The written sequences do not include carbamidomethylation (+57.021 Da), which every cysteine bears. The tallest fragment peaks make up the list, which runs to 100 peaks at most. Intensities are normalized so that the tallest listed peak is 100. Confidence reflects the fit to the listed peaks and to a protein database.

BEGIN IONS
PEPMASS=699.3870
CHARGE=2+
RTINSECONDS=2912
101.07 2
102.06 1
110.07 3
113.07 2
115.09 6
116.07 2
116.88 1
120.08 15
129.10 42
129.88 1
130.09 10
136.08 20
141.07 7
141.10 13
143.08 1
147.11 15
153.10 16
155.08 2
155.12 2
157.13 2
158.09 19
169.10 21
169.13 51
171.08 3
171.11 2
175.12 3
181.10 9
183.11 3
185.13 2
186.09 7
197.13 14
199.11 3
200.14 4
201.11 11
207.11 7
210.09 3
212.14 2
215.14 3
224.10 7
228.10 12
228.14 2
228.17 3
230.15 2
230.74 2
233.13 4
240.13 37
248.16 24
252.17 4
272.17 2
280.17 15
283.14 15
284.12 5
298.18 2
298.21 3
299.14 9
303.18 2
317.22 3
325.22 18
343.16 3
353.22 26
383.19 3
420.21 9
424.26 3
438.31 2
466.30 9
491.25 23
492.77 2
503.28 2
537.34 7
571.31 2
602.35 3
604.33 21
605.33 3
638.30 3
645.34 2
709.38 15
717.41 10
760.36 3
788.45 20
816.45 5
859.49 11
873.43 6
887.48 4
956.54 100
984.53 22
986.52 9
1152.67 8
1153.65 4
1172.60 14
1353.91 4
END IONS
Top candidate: GSTPVPAAILAGDTK
Match confidence: near certain
Molecular formula: C61H104N16O21; Calculated monoisotopic mass: 1396.7562 Da; Matched intensity: 46%; Backbone bonds with an ion: 11 of 14; From protein: Methionyl-tRNA formyltransferase (fmt, A0AAE6IT65); Residues: 123-137; Order not fixed by the main ion series: G1-T3, G12-D13
Peak annotations:
| m/z | ion |
|---|---|
| 147.11 | y1+ |
| 248.16 | y2+ |
| 420.21 | y4+ |
| 491.25 | y5+ |
| 604.33 | y6+ |
| 717.41 | y7+ |
| 788.45 | y8+ |
| 859.49 | y9+ |
| 956.54 | y10+ |
| 1152.67 | y12+ |
| 343.16 | b4+ |
| 129.10 | y1-H2O+ |
| 130.09 | y1-NH3+ |
| 230.15 | y2-H2O+ |
| 228.10 | b3-H2O+ |
| 240.13 | int(PAA) |
| 298.21 | int(AIL) |
| 353.22 | int(PAAI) |
| 466.30 | int(PAAIL) |
| 537.34 | int(PAAILA) |

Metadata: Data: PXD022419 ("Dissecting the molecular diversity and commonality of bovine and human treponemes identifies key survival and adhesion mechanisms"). Conditions of this sample: material: cell pellet. Proteolytic enzyme: trypsin. Analysis was carried out on Q Exactive.